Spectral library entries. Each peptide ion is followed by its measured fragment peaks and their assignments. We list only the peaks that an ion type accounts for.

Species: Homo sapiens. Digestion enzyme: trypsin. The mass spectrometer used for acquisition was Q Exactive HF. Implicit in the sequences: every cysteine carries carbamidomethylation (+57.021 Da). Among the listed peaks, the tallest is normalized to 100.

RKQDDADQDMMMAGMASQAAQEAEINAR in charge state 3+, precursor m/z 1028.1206
175.119	34% "y_1"
216.099	11% "internal-SQ"
246.157	9% "y_2"
260.107	10% "internal-MAG"
360.199	28% "y_3"
473.284	23% "y_4"
536.735	29% "b_9++"
593.259	9% "b_10-H2O++"
593.748	9% "b_10-NH3++"
602.261	32% "b_10++"
643.318	12% "b_5"
658.773	9% "b_11-H2O++"
667.778	34% "b_11++"
673.366	46% "y_6"
733.296	14% "b_12++"
768.817	20% "b_13++"
797.325	38% "b_14++"
802.408	45% "y_7"
829.380	27% "b_7"
862.854	16% "b_15++"
898.378	11% "b_16++"
913.440	9% "y_8-NH3"
930.465	51% "y_8"
1001.501	91% "y_9"
1005.926	10% "b_18++"
1041.435	14% "b_19++"
1055.496	9% "y_10-NH3"
1072.532	100% "y_10"
1183.578	14% "y_11-NH3"
1200.599	36% "y_11"
1203.500	15% "b_10"
1270.604	11% "y_12-NH3"
1287.629	84% "y_12"
1334.547	23% "b_11"
1358.672	52% "y_13"
1465.604	19% "b_12"
1489.701	15% "y_14"
1536.629	17% "b_13"
1546.736	42% "y_15"
1593.656	13% "b_14"
1617.774	25% "y_16"
1748.804	13% "y_17"
Est. probability: 95%